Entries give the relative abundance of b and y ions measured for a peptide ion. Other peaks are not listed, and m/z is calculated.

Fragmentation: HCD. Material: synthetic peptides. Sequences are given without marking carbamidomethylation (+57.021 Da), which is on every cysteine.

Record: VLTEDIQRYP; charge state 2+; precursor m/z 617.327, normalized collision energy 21
```
116.071 [440] "y1"
213.160 [470] "b2"
279.134 [110] "y2"
314.207 [190] "b3"
435.235 [230] "y3"
478.264 [490] "b8^2"
511.251 [509] "y8^2"
559.796 [440] "b9^2"
563.294 [330] "y4"
567.793 [130] "y9^2"
676.378 [210] "y5"
791.405 [340] "y6"
920.447 [280] "y7"
955.521 [280] "b8"
1021.495 [999] "y8"
1118.584 [649] "b9"
```

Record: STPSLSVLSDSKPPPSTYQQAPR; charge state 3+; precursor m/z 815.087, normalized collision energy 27
```
189.087 [190] "b2"
524.265 [95] "y9^2"
572.791 [143] "y10^2"
573.288 [71] "b6"
621.317 [999] "y11^2"
685.365 [71] "y12^2"
728.881 [238] "y13^2"
786.394 [285] "y14^2"
829.910 [832] "y15^2"
886.452 [951] "y16^2"
935.987 [404] "y17^2"
979.503 [880] "y18^2"
987.499 [71] "b10"
1036.045 [238] "y19^2"
1047.522 [71] "y9"
1079.561 [238] "y20^2"
1128.087 [761] "y21^2"
1144.575 [166] "y10"
1241.627 [594] "y11"
```

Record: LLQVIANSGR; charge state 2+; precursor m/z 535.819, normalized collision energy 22
```
227.175 [609] "b2"
232.140 [20] "y2"
309.172 [70] "y6^2"
319.172 [80] "y3"
355.234 [739] "b3"
422.735 [999] "y8^2"
433.215 [280] "y4"
454.302 [460] "b4"
479.277 [160] "y9^2"
504.252 [769] "y5"
567.386 [220] "b5"
617.337 [989] "y6"
638.424 [120] "b6"
716.405 [839] "y7"
839.499 [30] "b8"
844.464 [769] "y8"
```

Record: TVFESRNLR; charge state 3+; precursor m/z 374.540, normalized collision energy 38
```
175.119 [849] "y1"
201.123 [130] "b2"
279.677 [20] "y4^2"
288.203 [130] "y2"
323.193 [809] "y5^2"
387.714 [140] "y6^2"
402.246 [150] "y3"
461.249 [999] "y7^2"
510.783 [150] "y8^2"
720.367 [50] "b6"
774.422 [20] "y6"
```

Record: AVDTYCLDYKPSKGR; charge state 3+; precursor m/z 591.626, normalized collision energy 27
```
171.113 [130] "b2"
175.119 [20] "y1"
286.140 [30] "b3"
387.187 [20] "b4"
418.243 [20] "y7^2"
475.756 [10] "y8^2"
532.298 [30] "y9^2"
544.320 [100] "y5"
612.314 [120] "y10^2"
672.415 [20] "y6"
693.845 [160] "y11^2"
744.369 [210] "y12^2"
801.883 [999] "y13^2"
835.478 [50] "y7"
851.417 [30] "y14^2"
950.505 [30] "y8"
1063.589 [20] "y9"
```

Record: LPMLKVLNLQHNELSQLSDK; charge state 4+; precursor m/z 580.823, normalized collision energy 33
```
147.113 [440] "y1"
211.144 [230] "b2"
262.140 [340] "y2"
341.720 [50] "b6^2"
342.185 [340] "b3"
349.172 [639] "y3"
462.256 [500] "y4"
510.954 [210] "b13^3"
585.791 [310] "y10^2"
590.314 [230] "y5"
622.674 [160] "y16^3"
660.369 [220] "y17^3"
677.346 [989] "y6"
682.432 [140] "b6"
704.049 [400] "y18^3"
706.362 [150] "y12^2"
736.400 [999] "y19^3"
763.384 [400] "y13^2"
765.927 [310] "b13^2"
790.430 [599] "y7"
819.926 [380] "y14^2"
869.460 [679] "y15^2"
919.473 [340] "y8"
933.508 [529] "y16^2"
990.050 [300] "y17^2"
1033.516 [340] "y9"
1170.575 [280] "y10"
```